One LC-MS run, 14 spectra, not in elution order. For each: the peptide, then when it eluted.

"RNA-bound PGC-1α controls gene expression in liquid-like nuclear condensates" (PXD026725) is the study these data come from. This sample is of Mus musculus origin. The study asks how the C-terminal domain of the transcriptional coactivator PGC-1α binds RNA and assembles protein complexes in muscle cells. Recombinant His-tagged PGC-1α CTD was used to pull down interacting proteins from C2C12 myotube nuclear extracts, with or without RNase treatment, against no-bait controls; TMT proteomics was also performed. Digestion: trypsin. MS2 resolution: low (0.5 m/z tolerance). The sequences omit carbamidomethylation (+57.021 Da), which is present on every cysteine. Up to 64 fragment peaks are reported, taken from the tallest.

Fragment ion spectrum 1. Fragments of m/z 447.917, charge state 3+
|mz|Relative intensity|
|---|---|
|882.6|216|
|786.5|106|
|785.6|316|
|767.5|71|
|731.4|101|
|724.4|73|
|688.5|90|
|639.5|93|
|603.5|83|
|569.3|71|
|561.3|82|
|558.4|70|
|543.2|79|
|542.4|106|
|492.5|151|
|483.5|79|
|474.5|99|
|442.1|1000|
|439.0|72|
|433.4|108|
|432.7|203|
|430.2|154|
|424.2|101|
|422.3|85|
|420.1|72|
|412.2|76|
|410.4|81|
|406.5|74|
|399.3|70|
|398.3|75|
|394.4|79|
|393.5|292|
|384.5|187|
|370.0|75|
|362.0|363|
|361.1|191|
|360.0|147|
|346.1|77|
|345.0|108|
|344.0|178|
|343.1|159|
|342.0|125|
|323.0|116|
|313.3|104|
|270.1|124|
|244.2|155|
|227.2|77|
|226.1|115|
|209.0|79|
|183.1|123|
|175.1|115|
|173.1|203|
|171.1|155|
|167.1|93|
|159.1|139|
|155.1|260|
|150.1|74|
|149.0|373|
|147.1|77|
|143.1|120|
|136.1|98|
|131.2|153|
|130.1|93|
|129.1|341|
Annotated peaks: y1 +K at 147.1 | y2 +P at 244.2 | y6 at 688.5 | y7 +P at 785.6 | y7^2+ at 393.5 | y8 +P at 882.6 | y9^2+ +T at 492.5 | y1-H2O at 129.1 | y2-H2O at 226.1 | y7-H2O at 767.5 | y9-H2O^2+ at 483.5 | b2-H2O at 183.1 | a2 or y3^2+ at 173.1 | b3-H2O or b6-H2O^2+ at 270.1 | y7 isotope at 786.5
Peptide call: EASATPPSKKTPK (99%)
tR = 15.3 min

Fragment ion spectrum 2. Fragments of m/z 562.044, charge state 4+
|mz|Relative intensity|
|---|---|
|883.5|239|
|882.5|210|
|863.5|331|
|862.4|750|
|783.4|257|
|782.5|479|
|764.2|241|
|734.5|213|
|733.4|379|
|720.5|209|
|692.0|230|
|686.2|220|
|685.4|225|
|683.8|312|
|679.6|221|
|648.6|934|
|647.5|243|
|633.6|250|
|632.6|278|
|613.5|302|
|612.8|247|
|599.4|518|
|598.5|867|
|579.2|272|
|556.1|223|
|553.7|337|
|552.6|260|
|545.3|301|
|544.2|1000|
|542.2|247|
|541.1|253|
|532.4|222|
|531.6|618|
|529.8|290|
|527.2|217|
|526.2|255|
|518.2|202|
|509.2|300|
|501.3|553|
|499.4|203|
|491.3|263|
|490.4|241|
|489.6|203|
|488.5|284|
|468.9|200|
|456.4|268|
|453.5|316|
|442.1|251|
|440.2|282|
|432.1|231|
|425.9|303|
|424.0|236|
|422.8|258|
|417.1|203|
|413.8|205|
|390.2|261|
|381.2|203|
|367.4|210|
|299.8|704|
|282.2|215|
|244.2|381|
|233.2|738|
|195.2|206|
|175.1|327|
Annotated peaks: y1 +R at 175.1 | y4 +PQT at 501.3 | y5 +P at 598.5 | y5^2+ at 299.8 | y6 +S at 685.4 | y7 +P at 782.5 | b4 at 526.2 | b7^2+ +LHE at 453.5 | b9^2+ +VG at 531.6 | b11^2+ +YA at 648.6 | b12^2+ +A at 683.8 | a2 at 233.2 | y7 isotope at 783.4
Peptide call: LFQHLHEVGYAAPPSPPQTR (99%)
tR = 43.7 min

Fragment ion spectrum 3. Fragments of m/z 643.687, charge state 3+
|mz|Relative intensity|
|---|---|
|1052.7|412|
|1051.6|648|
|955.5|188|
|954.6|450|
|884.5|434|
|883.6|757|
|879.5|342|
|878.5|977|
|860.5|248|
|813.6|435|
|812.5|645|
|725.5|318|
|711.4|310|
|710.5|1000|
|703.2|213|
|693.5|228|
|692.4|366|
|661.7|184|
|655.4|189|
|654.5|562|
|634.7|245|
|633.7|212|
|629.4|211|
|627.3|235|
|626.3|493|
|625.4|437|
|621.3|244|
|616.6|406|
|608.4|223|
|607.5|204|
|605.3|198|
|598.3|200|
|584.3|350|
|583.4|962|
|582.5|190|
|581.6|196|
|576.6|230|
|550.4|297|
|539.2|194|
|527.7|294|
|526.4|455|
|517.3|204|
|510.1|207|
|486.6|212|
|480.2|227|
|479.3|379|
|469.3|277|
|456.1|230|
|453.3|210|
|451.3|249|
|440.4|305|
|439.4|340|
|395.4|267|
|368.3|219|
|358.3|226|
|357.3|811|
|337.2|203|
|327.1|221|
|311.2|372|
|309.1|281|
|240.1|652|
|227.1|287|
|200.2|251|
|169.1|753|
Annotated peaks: y3 +PLK at 357.3 | y5 +PE at 583.4 | y6 +A at 654.5 | y7 +A at 725.5 | y8 +S at 812.5 | y9 +A at 883.6 | y10 +A at 954.6 | y11 +P at 1051.6 | y11^2+ at 526.4 | b8 at 710.5 | b10 +PA at 878.5 | y11-H2O^2+ at 517.3 | b7-H2O at 621.3 | b8-H2O at 692.4 | b10-H2O at 860.5 | b15-H2O^2+ at 629.4 | b5-H2O or b11-H2O^2+ at 479.3 | b6-H2O or b13-H2O^2+ at 550.4 | y3 isotope at 358.3 | y5 isotope at 584.3 | y6 isotope at 655.4 | b8 isotope at 711.4 | y8 isotope at 813.6 | b10 isotope at 879.5 | y9 isotope at 884.5 | y10 isotope at 955.5 | y11 isotope at 1052.7
Peptide call: EAAKPAAAPAPAASAAPEPLK (99%)
tR = 37.1 min

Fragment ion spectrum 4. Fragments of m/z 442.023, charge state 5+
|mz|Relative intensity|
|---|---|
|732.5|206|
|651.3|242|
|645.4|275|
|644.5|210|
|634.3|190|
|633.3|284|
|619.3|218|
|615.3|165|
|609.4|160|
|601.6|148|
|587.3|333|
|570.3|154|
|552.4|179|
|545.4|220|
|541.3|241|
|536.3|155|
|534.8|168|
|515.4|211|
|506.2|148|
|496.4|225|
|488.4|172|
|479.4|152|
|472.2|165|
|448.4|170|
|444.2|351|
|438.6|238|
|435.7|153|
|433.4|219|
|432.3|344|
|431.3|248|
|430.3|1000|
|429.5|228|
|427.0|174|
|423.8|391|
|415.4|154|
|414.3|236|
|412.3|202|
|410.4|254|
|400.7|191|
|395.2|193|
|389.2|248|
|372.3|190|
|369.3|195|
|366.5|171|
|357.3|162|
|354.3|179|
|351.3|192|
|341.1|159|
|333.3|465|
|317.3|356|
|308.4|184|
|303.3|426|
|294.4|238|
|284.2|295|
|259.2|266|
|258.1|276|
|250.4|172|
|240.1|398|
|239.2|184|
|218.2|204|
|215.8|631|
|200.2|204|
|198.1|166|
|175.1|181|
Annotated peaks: y3 +GEK at 333.3 | y4 +P at 430.3 | y4^2+ at 215.8 | y6 +SK at 645.4 | b2 +HT at 239.2 | b5 +QEH at 633.3 | b5^2+ at 317.3 | b7^2+ +VN at 423.8 | b8^2+ +E at 488.4 | b10^2+ +KN at 609.4 | b11^3+ +I at 444.2 | y4-H2O at 412.3 | y11^2+ or b9^2+ at 552.4 | y7 or b6 at 732.5 | y4 isotope at 431.3
Peptide call: HTQEHVNEKNIGSSSKPGEK (99%)
tR = 16.2 min

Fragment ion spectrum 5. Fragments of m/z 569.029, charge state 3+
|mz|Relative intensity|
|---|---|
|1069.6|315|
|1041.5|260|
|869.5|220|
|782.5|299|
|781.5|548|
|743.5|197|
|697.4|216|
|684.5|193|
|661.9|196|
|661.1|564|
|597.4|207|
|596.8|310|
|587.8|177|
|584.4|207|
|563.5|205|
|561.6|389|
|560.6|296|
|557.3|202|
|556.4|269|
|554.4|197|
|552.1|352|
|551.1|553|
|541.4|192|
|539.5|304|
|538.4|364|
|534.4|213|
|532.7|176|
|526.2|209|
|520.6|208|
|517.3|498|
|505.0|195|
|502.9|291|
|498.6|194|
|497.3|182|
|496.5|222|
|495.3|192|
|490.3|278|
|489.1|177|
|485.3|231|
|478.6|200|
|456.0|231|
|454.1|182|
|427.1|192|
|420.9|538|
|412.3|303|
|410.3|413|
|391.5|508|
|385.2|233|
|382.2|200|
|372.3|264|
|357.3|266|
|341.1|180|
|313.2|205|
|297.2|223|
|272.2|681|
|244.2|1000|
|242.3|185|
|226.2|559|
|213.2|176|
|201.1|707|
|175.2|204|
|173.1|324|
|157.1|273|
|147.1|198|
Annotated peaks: y1 +K at 147.1 | y2 +P at 244.2 | y3 +K at 372.3 | y5 +AI at 556.4 | y6 +Q at 684.5 | y7 +P at 781.5 | y7^2+ at 391.5 | y9^2+ +VK at 505.0 | y10^2+ +L at 561.6 | y11^2+ +A at 596.8 | y12^2+ +K at 661.1 | b2 +AE at 201.1 | b3 +A at 272.2 | b4 +I at 385.2 | b6 +KA at 584.4 | b7 +L at 697.4 | y2-H2O at 226.2 | y5-H2O at 538.4 | b5-H2O at 495.3 | a2 at 173.1 | a4 at 357.3 | y4 or a5 at 485.3 | y7 isotope at 782.5
Peptide call: AEAIKALVKPQAIKPK (99%)
tR = 35.6 min

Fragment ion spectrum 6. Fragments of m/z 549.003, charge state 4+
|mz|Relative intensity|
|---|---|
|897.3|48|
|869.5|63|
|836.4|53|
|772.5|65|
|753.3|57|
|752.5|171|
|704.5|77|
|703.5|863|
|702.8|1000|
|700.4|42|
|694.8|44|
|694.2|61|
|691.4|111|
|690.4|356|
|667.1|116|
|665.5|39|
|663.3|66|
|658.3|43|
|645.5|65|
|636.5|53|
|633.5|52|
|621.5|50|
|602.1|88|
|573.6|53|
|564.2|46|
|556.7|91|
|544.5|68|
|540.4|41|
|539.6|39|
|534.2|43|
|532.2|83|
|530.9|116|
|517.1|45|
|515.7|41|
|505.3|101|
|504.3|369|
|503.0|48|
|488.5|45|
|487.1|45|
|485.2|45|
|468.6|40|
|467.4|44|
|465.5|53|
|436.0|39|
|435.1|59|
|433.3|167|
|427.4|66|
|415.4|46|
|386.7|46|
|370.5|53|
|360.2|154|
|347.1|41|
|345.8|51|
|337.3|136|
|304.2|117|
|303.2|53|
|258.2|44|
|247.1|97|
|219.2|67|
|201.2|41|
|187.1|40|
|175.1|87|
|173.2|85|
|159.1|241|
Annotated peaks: y1 +R at 175.1 | y2 +E at 304.2 | y3 +E at 433.3 | y4 +A at 504.3 | y5 +W at 690.4 | b6 at 700.4 | b12^2+ at 602.1 | b13^2+ +S at 645.5 | b14^2+ +D at 702.8 | b15^2+ +V at 752.5 | y6-NH3 at 772.5 | W immonium at 159.1 | y4 isotope at 505.3 | y5 isotope at 691.4
Peptide call: NRGSERPSSSSGSDVWAEER (99%)
tR = 27.2 min

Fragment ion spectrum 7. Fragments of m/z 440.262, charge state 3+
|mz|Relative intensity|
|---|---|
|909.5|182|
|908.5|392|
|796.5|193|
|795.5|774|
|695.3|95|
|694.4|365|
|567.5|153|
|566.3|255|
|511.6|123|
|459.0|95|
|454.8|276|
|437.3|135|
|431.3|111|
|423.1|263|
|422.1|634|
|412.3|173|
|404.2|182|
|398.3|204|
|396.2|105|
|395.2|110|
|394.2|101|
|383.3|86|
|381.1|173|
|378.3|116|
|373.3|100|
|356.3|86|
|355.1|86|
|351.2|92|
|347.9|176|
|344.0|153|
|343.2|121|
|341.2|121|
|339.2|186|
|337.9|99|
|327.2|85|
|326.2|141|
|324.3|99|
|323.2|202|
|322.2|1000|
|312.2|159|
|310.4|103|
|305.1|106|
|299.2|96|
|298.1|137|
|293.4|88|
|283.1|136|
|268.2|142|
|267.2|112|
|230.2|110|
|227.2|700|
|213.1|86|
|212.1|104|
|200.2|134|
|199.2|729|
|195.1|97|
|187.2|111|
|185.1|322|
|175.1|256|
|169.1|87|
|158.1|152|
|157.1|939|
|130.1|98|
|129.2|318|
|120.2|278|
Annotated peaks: y1 +R at 175.1 | y2 +F at 322.2 | y3 +D at 437.3 | y4 +E at 566.3 | y5 +K at 694.4 | y5^2+ at 347.9 | y6 +T at 795.5 | y6^2+ at 398.3 | y7 +L at 908.5 | y7^2+ at 454.8 | y8^2+ +L at 511.6 | b2 +AL at 185.1 | b3 +L at 298.1 | y2-NH3 at 305.1 | a4 at 383.3 | a2 or y1-H2O at 157.1 | F immonium at 120.2 | y5 isotope at 695.3 | y6 isotope at 796.5 | y7 isotope at 909.5
Peptide call: ALLLLTKEDFR (99%)
tR = 57.7 min

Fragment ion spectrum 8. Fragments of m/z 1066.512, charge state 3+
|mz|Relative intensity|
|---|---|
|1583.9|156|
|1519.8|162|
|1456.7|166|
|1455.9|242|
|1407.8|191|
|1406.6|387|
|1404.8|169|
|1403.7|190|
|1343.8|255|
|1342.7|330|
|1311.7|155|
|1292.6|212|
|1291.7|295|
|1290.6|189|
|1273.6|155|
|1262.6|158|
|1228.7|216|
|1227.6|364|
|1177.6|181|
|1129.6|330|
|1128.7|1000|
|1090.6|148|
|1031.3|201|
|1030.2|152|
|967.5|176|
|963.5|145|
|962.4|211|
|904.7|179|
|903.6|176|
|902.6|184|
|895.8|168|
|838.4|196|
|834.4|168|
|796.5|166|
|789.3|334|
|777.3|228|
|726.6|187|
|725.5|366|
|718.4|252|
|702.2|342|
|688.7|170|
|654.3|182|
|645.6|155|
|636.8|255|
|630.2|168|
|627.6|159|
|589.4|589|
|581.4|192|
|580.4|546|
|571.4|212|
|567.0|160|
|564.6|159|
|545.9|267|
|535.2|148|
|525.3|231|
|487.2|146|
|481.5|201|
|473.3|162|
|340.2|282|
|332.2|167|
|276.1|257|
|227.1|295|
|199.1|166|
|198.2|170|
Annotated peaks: y5 at 589.4 | y6 +E at 718.4 | y7 +A at 789.3 | y8 +I at 902.6 | y9 +E at 1031.3 | y10 +P at 1128.7 | y11 +Y at 1291.7 | y12 +D at 1406.6 | y13 +I at 1519.8 | b5 at 630.2 | b6 +M[Oxidation] at 777.3 | b7 +G at 834.4 | b8 +Q at 962.4 | b9 +Q at 1090.6 | b9^2+ at 545.9 | b10 +S at 1177.6 | b11 +L at 1290.6 | b12 +L at 1403.7 | b12^2+ at 702.2 | y5-H2O at 571.4 | a11 at 1262.6 | b11-NH3 or y11-H2O at 1273.6 | b8 isotope at 963.5 | y10 isotope at 1129.6 | y11 isotope at 1292.6 | b12 isotope at 1404.8 | y12 isotope at 1407.8
Peptide call: QRDTEM[Oxidation]GQQSLLFQIDYPEIAEGIM[Oxidation]PR (98%)
tR = 63.7 min

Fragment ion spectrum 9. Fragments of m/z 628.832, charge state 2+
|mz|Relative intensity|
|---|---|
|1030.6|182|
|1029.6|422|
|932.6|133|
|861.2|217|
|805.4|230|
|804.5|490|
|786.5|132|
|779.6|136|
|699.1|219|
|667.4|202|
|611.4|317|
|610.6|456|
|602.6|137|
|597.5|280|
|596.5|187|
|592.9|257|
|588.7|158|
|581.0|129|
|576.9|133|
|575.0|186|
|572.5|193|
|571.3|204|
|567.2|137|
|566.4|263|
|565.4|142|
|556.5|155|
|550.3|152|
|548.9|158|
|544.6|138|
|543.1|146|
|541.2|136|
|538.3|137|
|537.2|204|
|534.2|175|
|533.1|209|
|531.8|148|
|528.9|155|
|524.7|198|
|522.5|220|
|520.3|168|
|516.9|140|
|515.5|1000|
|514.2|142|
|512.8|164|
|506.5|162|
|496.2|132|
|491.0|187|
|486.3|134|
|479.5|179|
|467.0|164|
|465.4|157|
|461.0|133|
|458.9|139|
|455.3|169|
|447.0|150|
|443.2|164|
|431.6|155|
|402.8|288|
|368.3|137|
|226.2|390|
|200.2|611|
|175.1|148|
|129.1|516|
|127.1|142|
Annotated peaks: y6 at 566.4 | y7 +T at 667.4 | y8 +H at 804.5 | y8^2+ at 402.8 | y9 +K at 932.6 | y9^2+ at 467.0 | y10 +P at 1029.6 | y10^2+ at 515.5 | y1-H2O at 129.1 | y8-H2O at 786.5 | a2 at 200.2 | y8 isotope at 805.4 | y10 isotope at 1030.6
Peptide call: NLPKHTSSTGSK (98%)
tR = 14.1 min

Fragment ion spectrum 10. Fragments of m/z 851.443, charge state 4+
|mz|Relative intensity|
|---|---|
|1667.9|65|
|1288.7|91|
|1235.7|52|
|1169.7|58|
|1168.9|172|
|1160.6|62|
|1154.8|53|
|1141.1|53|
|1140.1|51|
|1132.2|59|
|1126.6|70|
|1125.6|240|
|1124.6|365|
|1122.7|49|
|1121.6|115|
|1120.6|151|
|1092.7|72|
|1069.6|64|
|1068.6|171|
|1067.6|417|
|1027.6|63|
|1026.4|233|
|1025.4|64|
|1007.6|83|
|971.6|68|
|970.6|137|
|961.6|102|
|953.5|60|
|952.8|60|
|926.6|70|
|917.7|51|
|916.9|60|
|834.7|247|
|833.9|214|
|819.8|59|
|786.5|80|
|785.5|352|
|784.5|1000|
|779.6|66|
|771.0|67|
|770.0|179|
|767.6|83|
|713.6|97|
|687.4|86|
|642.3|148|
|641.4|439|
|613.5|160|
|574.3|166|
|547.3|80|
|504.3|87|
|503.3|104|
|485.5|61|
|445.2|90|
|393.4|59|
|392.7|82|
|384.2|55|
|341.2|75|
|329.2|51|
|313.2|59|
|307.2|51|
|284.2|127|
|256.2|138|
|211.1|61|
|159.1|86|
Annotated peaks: y3 +GPR at 329.2 | y5 +SS at 503.3 | y6 +A at 574.3 | y7 +L at 687.4 | y8 +P at 784.5 | y8^2+ at 392.7 | y9 +W at 970.6 | y10 +P at 1067.6 | y11 +G at 1124.6 | b3 +CRQ at 445.2 | b5 +PV at 641.4 | b9 at 1007.6 | b10 +L at 1120.6 | b12 +PA at 1288.7 | b13^2+ +H at 713.6 | b14^2+ +L at 770.0 | b15^2+ +Q at 833.9 | b18^2+ +PSA at 961.6 | b21^2+ +QTQ at 1140.1 | b22^2+ +G at 1168.9 | y9-NH3 at 953.5 | y12-NH3 at 1235.7 | a5 at 613.5 | a10 at 1092.7 | W immonium at 159.1 | b5 isotope at 642.3 | y8 isotope at 785.5 | y9 isotope at 971.6 | y10 isotope at 1068.6 | b10 isotope at 1121.6 | y11 isotope at 1125.6
Peptide call: CRQPVPPTALPAHLQPSAQTQGPWPLASSGPR (99%)
tR = 57.4 min

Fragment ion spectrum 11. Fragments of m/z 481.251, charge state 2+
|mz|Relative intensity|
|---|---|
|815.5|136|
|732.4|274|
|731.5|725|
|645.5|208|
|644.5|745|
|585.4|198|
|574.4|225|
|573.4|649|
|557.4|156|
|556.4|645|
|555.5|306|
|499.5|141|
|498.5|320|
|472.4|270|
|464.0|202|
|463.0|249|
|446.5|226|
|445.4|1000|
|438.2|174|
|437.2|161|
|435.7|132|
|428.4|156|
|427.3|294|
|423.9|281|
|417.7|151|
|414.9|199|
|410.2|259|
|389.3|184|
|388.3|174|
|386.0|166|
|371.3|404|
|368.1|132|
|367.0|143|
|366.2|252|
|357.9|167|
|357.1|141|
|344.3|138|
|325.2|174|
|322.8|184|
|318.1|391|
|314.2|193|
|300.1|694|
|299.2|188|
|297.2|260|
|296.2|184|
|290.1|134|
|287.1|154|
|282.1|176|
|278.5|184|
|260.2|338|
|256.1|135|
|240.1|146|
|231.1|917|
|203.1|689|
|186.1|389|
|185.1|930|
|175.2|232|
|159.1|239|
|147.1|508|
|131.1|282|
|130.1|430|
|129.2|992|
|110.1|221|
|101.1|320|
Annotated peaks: y1 +K at 147.1 | y2 +L at 260.2 | y3 +K at 388.3 | y4 +G at 445.4 | y5 +Q at 573.4 | y6 +A at 644.5 | y6^2+ at 322.8 | y7 +S at 731.5 | y8^2+ +D at 423.9 | b2 +DD at 231.1 | b3 +S at 318.1 | b4 +A at 389.3 | b8 at 815.5 | y1-H2O at 129.2 | b3-H2O at 300.1 | a2 at 203.1 | a3 at 290.1 | precursor-H2O^2+ at 472.4 | y4 isotope at 446.5 | y5 isotope at 574.4 | y6 isotope at 645.5 | y7 isotope at 732.4
Peptide call: DDSAQGKLK (99%)
tR = 15.9 min

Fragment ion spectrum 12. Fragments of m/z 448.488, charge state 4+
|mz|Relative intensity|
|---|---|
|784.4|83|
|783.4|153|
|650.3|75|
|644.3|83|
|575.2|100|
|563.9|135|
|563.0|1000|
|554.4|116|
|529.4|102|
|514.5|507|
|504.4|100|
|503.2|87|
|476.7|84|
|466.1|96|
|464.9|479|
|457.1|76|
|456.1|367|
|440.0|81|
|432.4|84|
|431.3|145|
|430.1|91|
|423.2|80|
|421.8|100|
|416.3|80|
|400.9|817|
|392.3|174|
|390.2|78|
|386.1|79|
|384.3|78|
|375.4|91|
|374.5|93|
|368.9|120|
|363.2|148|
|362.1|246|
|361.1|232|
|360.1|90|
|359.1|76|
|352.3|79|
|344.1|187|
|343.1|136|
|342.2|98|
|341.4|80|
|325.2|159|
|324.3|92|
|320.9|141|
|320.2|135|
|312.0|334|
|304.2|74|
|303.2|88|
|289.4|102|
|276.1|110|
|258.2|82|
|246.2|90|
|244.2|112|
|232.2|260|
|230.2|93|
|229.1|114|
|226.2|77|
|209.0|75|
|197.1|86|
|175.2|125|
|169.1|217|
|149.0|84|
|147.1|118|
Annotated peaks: y1 +R at 175.2 | y2 +G at 232.2 | y3 +E at 361.1 | y6^2+ +SRV at 352.3 | y7^2+ +P at 400.9 | y8^2+ +Q at 464.9 | y9^2+ +V at 514.5 | y10^2+ +P at 563.0 | y11^2+ +Y at 644.3 | b2 +FK at 276.1 | b3 +N at 390.2 | b4 +N at 504.4 | b2-H2O at 258.2 | b5-NH3 at 650.3
Peptide call: FKNNYPVQPSRVEGR (99%)
tR = 29.1 min

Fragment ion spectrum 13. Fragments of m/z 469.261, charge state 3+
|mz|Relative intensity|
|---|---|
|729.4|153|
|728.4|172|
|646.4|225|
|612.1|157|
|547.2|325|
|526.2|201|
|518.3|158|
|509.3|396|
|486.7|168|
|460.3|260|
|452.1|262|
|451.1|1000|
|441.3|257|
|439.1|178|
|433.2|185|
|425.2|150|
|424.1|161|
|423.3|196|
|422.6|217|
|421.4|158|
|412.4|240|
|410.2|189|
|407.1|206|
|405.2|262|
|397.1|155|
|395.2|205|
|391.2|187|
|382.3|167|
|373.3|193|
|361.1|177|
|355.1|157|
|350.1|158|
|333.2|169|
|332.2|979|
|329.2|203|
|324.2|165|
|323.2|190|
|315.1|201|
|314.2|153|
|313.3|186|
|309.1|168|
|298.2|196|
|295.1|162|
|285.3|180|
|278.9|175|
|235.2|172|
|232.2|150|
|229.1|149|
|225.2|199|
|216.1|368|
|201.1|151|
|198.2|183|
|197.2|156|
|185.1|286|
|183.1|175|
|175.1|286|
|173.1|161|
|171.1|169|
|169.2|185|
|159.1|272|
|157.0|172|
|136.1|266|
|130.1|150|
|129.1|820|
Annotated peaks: y2 +SE at 235.2 | y3 +P at 332.2 | y4 +K at 460.3 | y6 +VS at 646.4 | b3 +KLA at 313.3 | b4 +V at 412.4 | b2-NH3 at 225.2 | b5-NH3 at 509.3 | a3 at 285.3 | y5 or y10^2+ at 547.2
Peptide call: KLAVNFSVSKPSE (99%)
tR = 44.3 min

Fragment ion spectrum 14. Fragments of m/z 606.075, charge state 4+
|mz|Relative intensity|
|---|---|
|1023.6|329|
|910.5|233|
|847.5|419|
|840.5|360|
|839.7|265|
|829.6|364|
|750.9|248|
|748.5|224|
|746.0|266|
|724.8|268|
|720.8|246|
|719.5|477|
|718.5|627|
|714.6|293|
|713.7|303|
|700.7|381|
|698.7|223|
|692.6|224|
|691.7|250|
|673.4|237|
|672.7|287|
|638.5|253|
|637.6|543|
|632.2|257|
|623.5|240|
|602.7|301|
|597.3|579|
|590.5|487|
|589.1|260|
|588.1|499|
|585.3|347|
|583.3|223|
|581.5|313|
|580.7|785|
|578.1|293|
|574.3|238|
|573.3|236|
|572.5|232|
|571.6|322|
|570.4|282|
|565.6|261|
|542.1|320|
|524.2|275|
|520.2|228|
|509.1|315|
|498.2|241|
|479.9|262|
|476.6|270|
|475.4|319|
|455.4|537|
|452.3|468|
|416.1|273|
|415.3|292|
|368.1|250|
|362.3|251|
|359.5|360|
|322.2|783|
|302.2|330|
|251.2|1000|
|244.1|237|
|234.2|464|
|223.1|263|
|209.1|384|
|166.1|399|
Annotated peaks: y2 +SK at 234.2 | y3 +K at 362.3 | y4 +L at 475.4 | y5 +D at 590.5 | y7 +GA at 718.5 | y8 +E at 847.5 | b2 +IH at 251.2 | b3 +A at 322.2 | b8^2+ at 452.3 | b9^2+ +I at 509.1 | b11^2+ +SG at 580.7 | b12^2+ +I at 637.6 | b13^2+ +A at 673.4 | y15-H2O^2+ at 750.9 | b7-H2O at 748.5
Peptide call: IHAPLFSHISGIATEEGADLKSK (99%)
tR = 53.2 min